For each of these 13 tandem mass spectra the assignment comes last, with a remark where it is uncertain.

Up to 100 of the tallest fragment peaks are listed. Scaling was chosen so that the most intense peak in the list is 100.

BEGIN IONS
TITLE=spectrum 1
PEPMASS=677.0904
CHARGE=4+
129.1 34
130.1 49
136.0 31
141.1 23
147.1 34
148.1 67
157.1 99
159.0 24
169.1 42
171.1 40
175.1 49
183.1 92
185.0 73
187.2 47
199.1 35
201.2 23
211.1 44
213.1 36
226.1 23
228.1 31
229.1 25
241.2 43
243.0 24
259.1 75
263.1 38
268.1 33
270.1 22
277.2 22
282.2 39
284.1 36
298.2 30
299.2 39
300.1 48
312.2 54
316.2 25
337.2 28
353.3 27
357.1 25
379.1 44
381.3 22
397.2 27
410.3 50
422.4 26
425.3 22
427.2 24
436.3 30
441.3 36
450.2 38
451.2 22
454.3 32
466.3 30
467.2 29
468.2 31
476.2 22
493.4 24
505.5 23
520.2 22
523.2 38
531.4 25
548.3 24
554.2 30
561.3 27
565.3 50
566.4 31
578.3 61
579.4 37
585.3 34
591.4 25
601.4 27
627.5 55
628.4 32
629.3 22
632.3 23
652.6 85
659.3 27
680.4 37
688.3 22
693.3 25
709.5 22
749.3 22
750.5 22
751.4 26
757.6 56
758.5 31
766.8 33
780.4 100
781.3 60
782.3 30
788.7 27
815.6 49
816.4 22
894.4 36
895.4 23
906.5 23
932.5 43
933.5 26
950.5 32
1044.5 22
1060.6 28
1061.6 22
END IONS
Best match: unassigned

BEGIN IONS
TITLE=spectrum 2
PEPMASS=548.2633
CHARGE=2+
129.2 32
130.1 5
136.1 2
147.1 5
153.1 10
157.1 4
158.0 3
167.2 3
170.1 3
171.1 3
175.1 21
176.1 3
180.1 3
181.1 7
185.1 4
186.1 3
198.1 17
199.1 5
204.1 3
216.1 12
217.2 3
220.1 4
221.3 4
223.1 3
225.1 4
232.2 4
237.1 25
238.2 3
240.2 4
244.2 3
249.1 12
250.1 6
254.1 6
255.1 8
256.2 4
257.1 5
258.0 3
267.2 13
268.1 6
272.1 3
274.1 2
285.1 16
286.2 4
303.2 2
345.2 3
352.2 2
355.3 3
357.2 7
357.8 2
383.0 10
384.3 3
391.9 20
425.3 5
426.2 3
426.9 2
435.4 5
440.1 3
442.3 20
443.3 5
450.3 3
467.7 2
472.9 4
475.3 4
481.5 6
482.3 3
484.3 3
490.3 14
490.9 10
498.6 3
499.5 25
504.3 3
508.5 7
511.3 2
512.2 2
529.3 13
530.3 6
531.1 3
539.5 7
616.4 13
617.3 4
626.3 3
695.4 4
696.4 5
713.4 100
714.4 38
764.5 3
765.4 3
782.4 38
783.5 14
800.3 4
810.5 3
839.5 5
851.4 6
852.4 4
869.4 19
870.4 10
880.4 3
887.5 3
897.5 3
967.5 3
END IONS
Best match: KSS(ph)PSSPAVR - 99%
Theoretical neutral mass: 1094.5121 Da
Source protein: Trafficking protein particle complex subunit 14 (Trappc14, Q3UTZ3)
Order not shown by the fragments: none
Fragment annotation: {"y1-H2O": 157.1, "y1": 175.1, "b2-H2O": 198.1, "b2": 216.1, "y2-NH3": 257.1, "y2": 274.1, "b3-H3PO4": 285.1, "y3": 345.2, "y8-H3PO4++": 391.9, "y4-NH3": 425.3, "y4": 442.3, "y4 13C": 443.3, "prec-H3PO4++": 499.5, "y5-NH3": 512.2, "y5": 529.3, "y5 13C": 530.3, "y6": 616.4, "y6 13C": 617.3, "y7-H2O": 695.4, "y7-NH3": 696.4, "y7": 713.4, "y7 13C": 714.4, "y8-H3PO4": 782.4, "y8-H3PO4 13C": 783.5, "y9-H3PO4": 869.4, "y9-H3PO4 13C": 870.4, "y8": 880.4, "y9": 967.5}

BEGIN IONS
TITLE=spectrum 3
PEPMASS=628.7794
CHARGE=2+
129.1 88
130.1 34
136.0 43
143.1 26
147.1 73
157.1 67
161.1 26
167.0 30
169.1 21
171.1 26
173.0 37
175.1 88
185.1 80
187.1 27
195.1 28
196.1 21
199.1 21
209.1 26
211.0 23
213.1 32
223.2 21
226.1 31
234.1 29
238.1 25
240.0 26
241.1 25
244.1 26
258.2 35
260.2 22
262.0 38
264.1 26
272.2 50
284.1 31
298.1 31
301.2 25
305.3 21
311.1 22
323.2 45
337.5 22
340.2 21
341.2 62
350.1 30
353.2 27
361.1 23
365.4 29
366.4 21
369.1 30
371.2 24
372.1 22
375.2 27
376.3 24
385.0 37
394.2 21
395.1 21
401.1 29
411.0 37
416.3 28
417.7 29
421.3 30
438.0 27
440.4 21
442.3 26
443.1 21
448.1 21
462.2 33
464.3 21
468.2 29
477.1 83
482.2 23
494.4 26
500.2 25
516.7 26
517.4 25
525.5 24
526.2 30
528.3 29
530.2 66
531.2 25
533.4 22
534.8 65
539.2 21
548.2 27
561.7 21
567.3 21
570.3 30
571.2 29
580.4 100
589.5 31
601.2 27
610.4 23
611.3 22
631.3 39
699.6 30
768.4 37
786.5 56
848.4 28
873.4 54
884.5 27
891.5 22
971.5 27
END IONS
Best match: TSPSSS(ph)PASLSR - 90%; alternatively TSPSS(ph)SPASLSR - 5%
The site of the modification is ambiguous.
Theoretical neutral mass: 1255.5446 Da
Source protein: Choline-phosphate cytidylyltransferase A (Pcyt1a, P49586)
Order not shown by the fragments: T1-S2, S5-P7
Fragment annotation under the best match: {"y1-H2O": 157.1, "a2": 161.1, "b2-H2O": 171.1, "y1": 175.1, "y2-H2O": 244.1, "a3": 258.2, "y2": 262.0, "y3": 375.2, "y4": 462.2, "y5": 533.4, "y10++": 534.8, "y8-H3PO4": 786.5, "y9-H3PO4": 873.4, "y8": 884.5, "y9": 971.5}

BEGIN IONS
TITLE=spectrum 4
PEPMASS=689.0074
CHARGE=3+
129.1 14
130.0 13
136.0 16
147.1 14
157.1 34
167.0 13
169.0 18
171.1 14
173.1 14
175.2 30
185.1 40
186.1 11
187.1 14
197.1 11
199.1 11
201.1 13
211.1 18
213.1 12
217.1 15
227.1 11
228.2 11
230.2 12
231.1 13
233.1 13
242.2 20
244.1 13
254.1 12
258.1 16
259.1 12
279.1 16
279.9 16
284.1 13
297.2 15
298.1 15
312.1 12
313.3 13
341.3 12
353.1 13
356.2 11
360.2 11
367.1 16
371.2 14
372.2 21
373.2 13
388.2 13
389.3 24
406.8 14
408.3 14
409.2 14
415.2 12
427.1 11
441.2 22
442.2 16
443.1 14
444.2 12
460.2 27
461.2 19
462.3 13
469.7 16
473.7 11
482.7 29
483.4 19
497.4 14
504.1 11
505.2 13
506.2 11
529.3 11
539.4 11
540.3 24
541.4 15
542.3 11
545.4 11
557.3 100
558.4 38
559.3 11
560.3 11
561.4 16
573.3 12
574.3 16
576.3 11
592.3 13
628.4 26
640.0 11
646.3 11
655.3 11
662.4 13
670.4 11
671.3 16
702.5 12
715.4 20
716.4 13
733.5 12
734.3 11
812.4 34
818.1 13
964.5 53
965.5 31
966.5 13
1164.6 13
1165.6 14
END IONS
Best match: LAIQEMVSLTS(ph)PSAPPTSR - 80%; alternatively LAIQEMVS(ph)LTSPSAPPTSR - 15%; alternatively LAIQEMVSLT(ph)SPSAPPTSR - 5%
The site of the modification is ambiguous.
Source protein: Liprin-alpha-2 (Ppfia2, Q8BSS9)
Fragment annotation under the best match: {"a2 or y1-H2O": 157.1, "y1": 175.2, "b2": 185.1, "y2-H2O": 244.1, "b4-H2O": 408.3, "b4-NH3": 409.2, "y4": 460.2, "y5-NH3": 540.3, "y5": 557.3, "y5 13C": 558.4, "y6": 628.4, "b13-H3PO4++": 670.4, "y7": 715.4, "y8": 812.4}

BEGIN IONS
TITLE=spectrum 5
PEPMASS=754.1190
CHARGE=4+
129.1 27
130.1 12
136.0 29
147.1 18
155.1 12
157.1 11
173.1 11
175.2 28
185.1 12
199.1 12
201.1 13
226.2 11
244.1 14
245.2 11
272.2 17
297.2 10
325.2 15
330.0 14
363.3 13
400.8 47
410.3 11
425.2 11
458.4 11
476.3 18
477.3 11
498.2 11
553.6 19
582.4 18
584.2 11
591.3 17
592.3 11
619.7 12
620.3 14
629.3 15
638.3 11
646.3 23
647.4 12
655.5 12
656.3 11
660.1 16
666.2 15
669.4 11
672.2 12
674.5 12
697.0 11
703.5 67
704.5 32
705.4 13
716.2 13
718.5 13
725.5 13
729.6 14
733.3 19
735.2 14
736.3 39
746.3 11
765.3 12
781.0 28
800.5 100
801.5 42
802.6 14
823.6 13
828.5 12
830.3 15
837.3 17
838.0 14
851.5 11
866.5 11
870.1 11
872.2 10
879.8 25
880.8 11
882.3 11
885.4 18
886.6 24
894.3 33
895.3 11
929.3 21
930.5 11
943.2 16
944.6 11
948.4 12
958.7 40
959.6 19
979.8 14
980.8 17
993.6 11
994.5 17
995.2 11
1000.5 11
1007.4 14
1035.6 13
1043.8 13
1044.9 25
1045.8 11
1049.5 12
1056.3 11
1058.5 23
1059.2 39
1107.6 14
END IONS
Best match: ATERPMAQHS(ph)SRPELLEAEPGGLLTSR - 50%; alternatively ATERPMAQHSS(ph)RPELLEAEPGGLLTSR - 45%
The site of the modification is ambiguous.
Source protein: Transmembrane protein 25 (Tmem25, Q9DCF1)
Fragment annotation under the best match: {"b2-H2O": 155.1, "y1-H2O": 157.1, "b2": 173.1, "y1": 175.2, "y3": 363.3, "y8++": 400.8, "y4": 476.3, "y6-NH3 or b16+++": 629.3, "y6": 646.3, "y6 13C": 647.4, "y7": 703.5, "y7 13C": 704.5, "b14-H3PO4++": 781.0, "y8": 800.5, "y8 13C": 801.5, "b8": 885.4, "b15++": 886.6, "b16-H3PO4++": 894.3, "b16++": 943.2, "b17-H3PO4++": 958.7, "y10": 1000.5, "b17++": 1007.4, "b19-H3PO4++": 1058.5}

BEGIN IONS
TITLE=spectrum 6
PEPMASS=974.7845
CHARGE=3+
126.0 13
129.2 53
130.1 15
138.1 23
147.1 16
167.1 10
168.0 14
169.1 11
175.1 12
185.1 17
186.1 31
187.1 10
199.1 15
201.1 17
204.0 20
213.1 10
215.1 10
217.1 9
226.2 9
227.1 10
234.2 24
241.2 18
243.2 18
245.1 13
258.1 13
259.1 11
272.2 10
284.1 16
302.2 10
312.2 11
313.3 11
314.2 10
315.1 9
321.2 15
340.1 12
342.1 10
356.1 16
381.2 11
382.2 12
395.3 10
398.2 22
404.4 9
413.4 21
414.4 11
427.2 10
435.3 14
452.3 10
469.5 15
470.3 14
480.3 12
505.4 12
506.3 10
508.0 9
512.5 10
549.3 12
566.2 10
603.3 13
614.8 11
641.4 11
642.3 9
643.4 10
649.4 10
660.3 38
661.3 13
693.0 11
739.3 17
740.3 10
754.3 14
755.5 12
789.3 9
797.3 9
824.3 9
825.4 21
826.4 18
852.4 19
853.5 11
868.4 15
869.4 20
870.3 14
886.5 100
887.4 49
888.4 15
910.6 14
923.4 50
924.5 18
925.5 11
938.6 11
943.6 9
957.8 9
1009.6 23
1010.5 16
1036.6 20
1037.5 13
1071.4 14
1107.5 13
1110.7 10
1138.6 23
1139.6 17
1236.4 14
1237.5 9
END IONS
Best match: TRAS(ph)NELALAELEEDEGKPEGPANSSK - 85%; alternatively T(ph)RASNELALAELEEDEGKPEGPANSSK - 10%
The site of the modification is ambiguous.
Theoretical neutral mass: 2921.3292 Da
Source protein: Ras-related protein Rab-15 (Rab15, Q8K386)
Order not shown by the fragments: T1-E6, E11-K18
Fragment annotation under the best match: {"y1-H2O": 129.2, "y1": 147.1, "y2-NH3": 217.1, "y2": 234.2, "b2-NH3": 241.2, "b3-NH3": 312.2, "y3": 321.2, "b4-H3PO4": 398.2, "b8-H3PO4++": 413.4, "y4": 435.3, "b10-H3PO4++": 505.4, "y5": 506.3, "y6": 603.3, "y7-NH3": 643.4, "y7": 660.3, "y7 13C": 661.3, "b6": 739.3, "b6 13C": 740.3, "y8": 789.3, "b8-H3PO4": 825.4, "b7": 852.4, "b7 13C": 853.5, "y9-NH3": 869.4, "y9-NH3 13C": 870.3, "y9": 886.5, "y9 13C": 887.4, "b8": 923.4, "b8 13C": 924.5, "b10-H3PO4": 1009.6, "b10-H3PO4 13C": 1010.5, "b9": 1036.6, "b9 13C": 1037.5, "b10": 1107.5, "b11-H3PO4": 1138.6, "b11-H3PO4 13C": 1139.6}

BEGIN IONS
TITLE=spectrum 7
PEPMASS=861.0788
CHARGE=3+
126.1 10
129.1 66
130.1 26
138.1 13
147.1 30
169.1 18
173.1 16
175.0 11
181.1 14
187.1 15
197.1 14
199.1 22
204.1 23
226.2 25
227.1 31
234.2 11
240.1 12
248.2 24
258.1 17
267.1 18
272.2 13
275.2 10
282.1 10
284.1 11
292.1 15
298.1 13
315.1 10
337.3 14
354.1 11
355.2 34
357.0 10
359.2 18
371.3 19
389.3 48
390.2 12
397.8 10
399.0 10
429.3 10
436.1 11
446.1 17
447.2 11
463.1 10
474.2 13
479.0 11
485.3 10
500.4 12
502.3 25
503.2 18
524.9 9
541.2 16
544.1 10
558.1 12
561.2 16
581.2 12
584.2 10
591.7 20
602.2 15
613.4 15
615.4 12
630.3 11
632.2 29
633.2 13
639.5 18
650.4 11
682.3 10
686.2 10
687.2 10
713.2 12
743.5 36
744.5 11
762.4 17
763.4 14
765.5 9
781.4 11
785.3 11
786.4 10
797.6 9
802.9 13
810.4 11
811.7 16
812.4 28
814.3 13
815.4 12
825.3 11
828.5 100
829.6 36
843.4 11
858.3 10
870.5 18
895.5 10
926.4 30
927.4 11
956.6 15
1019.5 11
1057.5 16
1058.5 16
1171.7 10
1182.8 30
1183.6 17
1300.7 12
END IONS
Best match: unidentified

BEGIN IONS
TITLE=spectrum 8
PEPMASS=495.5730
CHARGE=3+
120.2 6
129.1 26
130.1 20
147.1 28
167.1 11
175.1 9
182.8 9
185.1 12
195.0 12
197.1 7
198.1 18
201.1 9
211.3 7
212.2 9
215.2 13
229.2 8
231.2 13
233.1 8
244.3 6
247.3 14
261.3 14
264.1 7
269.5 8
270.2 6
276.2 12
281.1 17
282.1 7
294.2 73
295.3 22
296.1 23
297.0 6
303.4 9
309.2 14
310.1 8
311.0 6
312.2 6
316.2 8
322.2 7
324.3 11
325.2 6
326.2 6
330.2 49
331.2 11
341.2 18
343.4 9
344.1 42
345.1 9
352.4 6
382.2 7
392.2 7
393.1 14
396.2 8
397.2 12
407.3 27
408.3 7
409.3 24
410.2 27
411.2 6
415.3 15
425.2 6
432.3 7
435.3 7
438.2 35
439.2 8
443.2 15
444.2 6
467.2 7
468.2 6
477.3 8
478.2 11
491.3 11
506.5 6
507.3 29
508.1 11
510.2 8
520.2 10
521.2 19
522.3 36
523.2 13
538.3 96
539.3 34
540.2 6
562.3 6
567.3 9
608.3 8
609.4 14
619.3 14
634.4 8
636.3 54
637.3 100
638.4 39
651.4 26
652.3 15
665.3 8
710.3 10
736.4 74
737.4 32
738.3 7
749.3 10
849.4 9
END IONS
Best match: KS(ph)PNELVDDLFK - 99%
Theoretical neutral mass: 1483.6960 Da
Source protein: NSFL1 cofactor p47 (Nsfl1c, Q9CZ44)
Order not shown by the fragments: K1-S2
Fragment annotation: {"imm(F)": 120.2, "y1-H2O": 129.1, "y1": 147.1, "b3++": 197.1, "b2-H3PO4": 198.1, "y2-H2O": 276.2, "y2": 294.2, "b2": 296.1, "b6-H3PO4++": 326.2, "b3": 393.1, "y3": 407.3, "y3 13C": 408.3, "b4-H3PO4": 409.3, "b4": 507.3, "b4 13C": 508.1, "y4": 522.3, "y4 13C": 523.2, "b5-H3PO4": 538.3, "b5-H3PO4 13C": 539.3, "b5-NH3 or y5-H2O": 619.3, "b5": 636.3, "y5": 637.3, "y5 13C": 638.4, "b6-H3PO4": 651.4, "y6": 736.4, "y6 13C": 737.4, "b6": 749.3, "y7": 849.4}

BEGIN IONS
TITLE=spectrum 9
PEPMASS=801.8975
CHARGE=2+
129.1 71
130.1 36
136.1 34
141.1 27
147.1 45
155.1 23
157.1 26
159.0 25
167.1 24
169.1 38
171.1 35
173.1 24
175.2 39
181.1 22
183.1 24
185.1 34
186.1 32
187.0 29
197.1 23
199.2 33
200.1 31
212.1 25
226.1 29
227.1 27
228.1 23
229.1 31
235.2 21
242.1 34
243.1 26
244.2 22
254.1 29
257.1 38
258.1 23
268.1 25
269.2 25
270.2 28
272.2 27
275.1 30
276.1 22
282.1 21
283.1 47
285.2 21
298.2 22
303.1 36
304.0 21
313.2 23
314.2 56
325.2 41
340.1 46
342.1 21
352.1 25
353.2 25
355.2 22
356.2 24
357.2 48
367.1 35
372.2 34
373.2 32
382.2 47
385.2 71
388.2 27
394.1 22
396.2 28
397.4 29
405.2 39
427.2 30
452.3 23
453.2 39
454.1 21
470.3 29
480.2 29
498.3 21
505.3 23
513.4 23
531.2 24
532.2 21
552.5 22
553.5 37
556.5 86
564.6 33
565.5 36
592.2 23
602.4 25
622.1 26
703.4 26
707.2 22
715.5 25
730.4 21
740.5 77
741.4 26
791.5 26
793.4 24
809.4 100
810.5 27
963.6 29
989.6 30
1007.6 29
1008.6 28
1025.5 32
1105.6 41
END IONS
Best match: GAAGGALPTS(ph)PSPALGAK - 90%; alternatively GAAGGALPTSPS(ph)PALGAK - 5%
The site of the modification is ambiguous.
Theoretical neutral mass: 1601.7814 Da
Source protein: Inactive phospholipase C-like protein 2 (Plcl2, Q8K394)
Order not shown by the fragments: G1-A2, A3-G4, P8-S10, P11-S12, P13-A14, G16-A17
Fragment annotation under the best match: {"b2": 129.1, "y1": 147.1, "a4": 229.1, "b4": 257.1, "y3": 275.1, "b5": 314.2, "a6": 357.2, "b6": 385.2, "y4": 388.2, "y9-H3PO4++": 405.2, "a7": 470.3, "b7-H2O": 480.2, "b7": 498.3, "y11++": 553.5, "y6": 556.5, "y8": 740.5, "y8 13C": 741.4, "y9-H3PO4": 809.4, "y9-H3PO4 13C": 810.5, "y11-H3PO4": 1007.6, "y11": 1105.6}

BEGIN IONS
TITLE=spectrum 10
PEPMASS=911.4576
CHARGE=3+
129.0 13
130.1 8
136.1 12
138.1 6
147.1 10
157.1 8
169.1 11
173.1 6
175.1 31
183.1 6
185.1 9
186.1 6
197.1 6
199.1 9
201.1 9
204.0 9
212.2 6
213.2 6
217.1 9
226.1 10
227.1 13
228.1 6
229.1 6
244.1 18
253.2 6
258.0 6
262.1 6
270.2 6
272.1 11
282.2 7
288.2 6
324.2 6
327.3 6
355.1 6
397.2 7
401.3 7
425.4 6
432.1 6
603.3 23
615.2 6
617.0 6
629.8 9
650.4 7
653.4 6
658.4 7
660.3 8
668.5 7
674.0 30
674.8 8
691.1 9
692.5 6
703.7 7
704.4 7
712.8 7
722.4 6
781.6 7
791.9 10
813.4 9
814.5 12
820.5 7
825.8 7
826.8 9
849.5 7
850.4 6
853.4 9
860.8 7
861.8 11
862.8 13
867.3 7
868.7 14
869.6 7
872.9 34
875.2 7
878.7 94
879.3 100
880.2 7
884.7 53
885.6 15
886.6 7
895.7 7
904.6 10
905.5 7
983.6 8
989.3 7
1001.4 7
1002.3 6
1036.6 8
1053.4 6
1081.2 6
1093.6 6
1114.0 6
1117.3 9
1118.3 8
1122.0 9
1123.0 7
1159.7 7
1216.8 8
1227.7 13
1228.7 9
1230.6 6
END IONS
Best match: no reliable match

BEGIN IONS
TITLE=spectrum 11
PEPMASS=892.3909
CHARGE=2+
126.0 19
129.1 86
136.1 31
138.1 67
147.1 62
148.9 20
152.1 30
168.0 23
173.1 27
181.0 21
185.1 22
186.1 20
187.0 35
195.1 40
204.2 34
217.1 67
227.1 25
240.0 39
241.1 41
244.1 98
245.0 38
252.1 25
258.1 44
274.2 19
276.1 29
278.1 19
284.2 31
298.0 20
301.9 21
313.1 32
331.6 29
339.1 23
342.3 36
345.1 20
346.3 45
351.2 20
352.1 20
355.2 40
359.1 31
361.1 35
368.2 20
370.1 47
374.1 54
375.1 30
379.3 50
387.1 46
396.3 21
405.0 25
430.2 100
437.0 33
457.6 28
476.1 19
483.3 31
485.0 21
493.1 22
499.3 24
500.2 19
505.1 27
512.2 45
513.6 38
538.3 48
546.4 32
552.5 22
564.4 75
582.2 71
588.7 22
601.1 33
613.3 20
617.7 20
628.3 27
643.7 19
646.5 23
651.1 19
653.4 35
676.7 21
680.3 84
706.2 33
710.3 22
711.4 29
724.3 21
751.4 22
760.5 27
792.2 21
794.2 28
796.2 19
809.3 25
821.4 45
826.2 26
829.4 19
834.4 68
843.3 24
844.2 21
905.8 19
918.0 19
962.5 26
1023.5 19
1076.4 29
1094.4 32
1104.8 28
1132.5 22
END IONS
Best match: KEGDGSATTDAAPATS(ph)PK - 65%; alternatively KEGDGSATTDAAPAT(ph)SPK - 35%
The site of the modification is ambiguous.
Source protein: Neuromodulin (Gap43, P06837)
Fragment annotation under the best match: {"y1-H2O": 129.1, "y1": 147.1, "y2-NH3": 227.1, "b2-NH3": 241.1, "y2": 244.1, "b2": 258.1, "y3-H3PO4": 313.1, "b4": 430.2, "y4": 512.2, "y6-H3PO4": 582.2, "b7-NH3": 628.3, "y7-H3PO4": 653.4, "y6": 680.3, "y8-H3PO4": 724.3, "y7": 751.4, "b9-H2O": 829.4, "b10": 962.5}

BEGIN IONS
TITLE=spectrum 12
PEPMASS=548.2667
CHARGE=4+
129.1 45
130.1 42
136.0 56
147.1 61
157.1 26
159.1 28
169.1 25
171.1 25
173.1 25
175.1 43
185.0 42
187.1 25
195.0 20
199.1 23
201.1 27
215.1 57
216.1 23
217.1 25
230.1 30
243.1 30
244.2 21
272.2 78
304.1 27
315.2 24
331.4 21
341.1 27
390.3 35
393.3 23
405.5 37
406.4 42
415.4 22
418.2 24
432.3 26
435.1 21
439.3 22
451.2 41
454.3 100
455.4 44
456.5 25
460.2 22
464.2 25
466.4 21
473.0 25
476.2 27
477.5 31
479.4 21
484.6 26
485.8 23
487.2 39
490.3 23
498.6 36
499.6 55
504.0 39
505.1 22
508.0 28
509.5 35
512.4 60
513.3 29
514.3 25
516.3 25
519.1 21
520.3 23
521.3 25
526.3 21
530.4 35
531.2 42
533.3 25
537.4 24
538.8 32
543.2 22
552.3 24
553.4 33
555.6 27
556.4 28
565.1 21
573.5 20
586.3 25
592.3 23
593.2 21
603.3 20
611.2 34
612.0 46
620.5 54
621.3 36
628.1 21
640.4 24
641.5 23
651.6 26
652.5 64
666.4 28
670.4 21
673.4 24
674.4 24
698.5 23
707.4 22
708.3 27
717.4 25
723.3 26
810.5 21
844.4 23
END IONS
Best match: RPGQSFHVNSEVNSVLS(ph)PR - 98%
Theoretical neutral mass: 2189.0379 Da
Source protein: Pumilio homolog 1 (Pum1, Q80U78)
Order not shown by the fragments: R1-S5, V8-N9, S10-E11, V12-V15, L16-S17
Fragment annotation: {"a1": 129.1, "y1": 175.1, "y2": 272.2, "y3-H3PO4": 341.1, "b4 or y3": 439.3, "y4-H3PO4": 454.3, "b9++": 512.4, "b5": 526.3, "y4": 552.3, "y5-H3PO4": 553.4, "b11++": 620.5, "b6": 673.4, "b7": 810.5}

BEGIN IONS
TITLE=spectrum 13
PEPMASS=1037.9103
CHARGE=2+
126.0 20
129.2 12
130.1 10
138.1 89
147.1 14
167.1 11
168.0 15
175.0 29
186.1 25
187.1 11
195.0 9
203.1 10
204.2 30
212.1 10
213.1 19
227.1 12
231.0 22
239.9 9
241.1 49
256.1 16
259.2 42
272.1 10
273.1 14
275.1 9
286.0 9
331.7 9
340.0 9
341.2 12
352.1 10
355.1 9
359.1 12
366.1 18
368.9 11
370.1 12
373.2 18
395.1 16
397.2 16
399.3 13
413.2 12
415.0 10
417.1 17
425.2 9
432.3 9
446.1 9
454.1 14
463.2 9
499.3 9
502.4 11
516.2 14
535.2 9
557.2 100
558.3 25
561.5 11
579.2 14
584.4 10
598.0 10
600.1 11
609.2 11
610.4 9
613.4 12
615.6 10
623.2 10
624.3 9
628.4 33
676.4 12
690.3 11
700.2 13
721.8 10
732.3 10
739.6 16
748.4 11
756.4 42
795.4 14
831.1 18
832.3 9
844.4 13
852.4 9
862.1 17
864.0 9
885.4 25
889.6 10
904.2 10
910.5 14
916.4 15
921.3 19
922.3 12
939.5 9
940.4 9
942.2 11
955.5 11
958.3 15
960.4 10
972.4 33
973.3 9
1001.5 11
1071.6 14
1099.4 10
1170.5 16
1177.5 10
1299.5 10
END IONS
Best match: SDVDSSSES(ph)ESEGAAPSTPR - 50%; alternatively SDVDS(ph)SSESESEGAAPSTPR - 25%; alternatively SDVDSSS(ph)ESESEGAAPSTPR - 15%; alternatively SDVDSS(ph)SESESEGAAPSTPR - 5%
The site of the modification is ambiguous.
Source protein: Treacle protein (Tcof1, O08784)
Fragment annotation under the best match: {"y1 or a2": 175.0, "b2": 203.1, "y2": 272.1, "y3": 373.2, "b4": 417.1, "y5": 557.2, "y5 13C": 558.3, "y6": 628.4, "y8": 756.4, "y9": 885.4, "y10": 972.4, "y10 13C": 973.3, "y12-H3PO4": 1170.5, "y13-H3PO4": 1299.5}

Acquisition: Sample: Mus musculus. Data acquired on Orbitrap Fusion Lumos. Low-resolution MS/MS; allow 0.5 m/z on fragment masses.